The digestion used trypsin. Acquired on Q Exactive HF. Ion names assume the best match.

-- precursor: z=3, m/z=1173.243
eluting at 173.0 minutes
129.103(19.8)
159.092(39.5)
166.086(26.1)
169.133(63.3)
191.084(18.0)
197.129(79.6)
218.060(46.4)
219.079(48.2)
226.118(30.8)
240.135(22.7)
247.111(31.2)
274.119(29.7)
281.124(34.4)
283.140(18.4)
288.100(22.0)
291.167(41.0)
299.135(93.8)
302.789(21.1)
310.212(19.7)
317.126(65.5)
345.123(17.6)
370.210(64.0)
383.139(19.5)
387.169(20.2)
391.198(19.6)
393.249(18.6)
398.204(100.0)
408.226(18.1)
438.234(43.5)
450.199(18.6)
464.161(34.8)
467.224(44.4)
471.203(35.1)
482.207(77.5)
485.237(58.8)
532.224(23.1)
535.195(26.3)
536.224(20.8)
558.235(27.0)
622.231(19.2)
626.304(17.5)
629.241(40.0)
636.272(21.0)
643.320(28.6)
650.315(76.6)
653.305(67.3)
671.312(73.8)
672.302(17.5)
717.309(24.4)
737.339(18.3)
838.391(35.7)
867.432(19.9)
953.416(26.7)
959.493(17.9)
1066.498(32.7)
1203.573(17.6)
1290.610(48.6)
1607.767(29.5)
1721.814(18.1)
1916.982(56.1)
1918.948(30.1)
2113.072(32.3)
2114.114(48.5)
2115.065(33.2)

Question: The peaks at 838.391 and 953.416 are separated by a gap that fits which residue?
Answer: Difference 115.025, in line with aspartate (D) (residue mass 115.027).

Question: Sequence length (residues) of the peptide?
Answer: Residue count: 33.

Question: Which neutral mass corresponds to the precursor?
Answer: The expression (m/z − 1.00728) × 3 evaluates to 3516.707 Da.

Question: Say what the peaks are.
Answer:
y3 +SGK: 291.17
y4 +F: 438.23
y6 +PD: 650.32
y7 +S: 737.34
y8 +T: 838.39
y9 +D: 953.42
y10 +L: 1066.50
y11 +H: 1203.57
y12 +S: 1290.61
y15 +GFI: 1607.77
y18 +PVI: 1916.98
y20 +PV: 2113.07
b2 +GC[Carbamidomethyl]: 218.06
b3 +V: 317.13
b4 +M[Oxidation]: 464.16
b5 +A: 535.20
b6 +S: 622.23
b20: 2115.07
y1-H2O: 129.10
y32-H2O++: 1721.81
b5-CH4SO: 471.20
b6-CH4SO: 558.24
b7-CH4SO: 671.31
b7-H2O: 717.31
internal PSN-H2O: 281.12
internal PSN: 299.14
internal PVI: 310.21
internal PVPV: 393.25
internal PSNV: 398.20
internal HLDT: 467.22
internal PSNVS: 485.24
imm W: 159.09

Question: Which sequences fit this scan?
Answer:
* GC[Carbamidomethyl]VM[Oxidation]ASLPSNVSWPVPVIGFISHLDTSPDFSGK	99%

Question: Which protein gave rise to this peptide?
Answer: Peptidase T (pepT, B4EVF6, Proteus mirabilis), residues 56 to 88.

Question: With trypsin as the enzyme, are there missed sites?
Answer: No site was missed.